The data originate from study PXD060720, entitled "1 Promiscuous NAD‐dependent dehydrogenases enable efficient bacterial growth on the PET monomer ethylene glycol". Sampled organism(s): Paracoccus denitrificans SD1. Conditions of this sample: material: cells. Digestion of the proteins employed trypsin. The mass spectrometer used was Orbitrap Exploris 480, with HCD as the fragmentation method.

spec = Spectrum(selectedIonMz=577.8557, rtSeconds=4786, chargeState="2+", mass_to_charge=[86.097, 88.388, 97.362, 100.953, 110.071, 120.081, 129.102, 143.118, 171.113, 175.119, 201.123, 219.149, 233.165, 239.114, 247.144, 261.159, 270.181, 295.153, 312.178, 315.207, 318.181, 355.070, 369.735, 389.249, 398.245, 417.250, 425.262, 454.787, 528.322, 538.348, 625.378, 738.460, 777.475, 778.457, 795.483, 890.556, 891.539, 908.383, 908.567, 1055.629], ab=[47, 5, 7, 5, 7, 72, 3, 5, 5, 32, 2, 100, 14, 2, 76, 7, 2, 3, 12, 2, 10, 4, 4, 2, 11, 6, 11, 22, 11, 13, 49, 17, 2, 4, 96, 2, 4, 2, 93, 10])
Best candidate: VFLGLSLLHR (firm)
Modifications: none
Elemental formula: C55H91N15O12
Calculated mass: 1153.6972 Da
Precursor error: -0.3 ppm
Bonds covered: 9 of 9
Neutral mass: 1153.697 Da
Order not fixed by the main ion series: none
Identified fragments:
ion	m/z
a2	219.149
y7	795.483
y8	908.567
b2	247.144
Imm-F	120.081
y5	625.378
Imm-L/I	86.097
y1	175.119
y8^2	454.787
y6	738.460
int. FL-CO	233.165
y4	538.348
y2	312.178
y3	425.262
y9^2	528.322
y7^2	398.245
int. FLG	318.181
y9	1055.629
Imm-H	110.071
int. FL	261.159
b4	417.250
int. LG-CO	143.118
int. LG	171.113
y7-NH3	778.457
y6^2	369.735
y8-NH3	891.539
y2-NH3	295.153
int. LS	201.123
y8-H2O	890.556
y7-H2O	777.475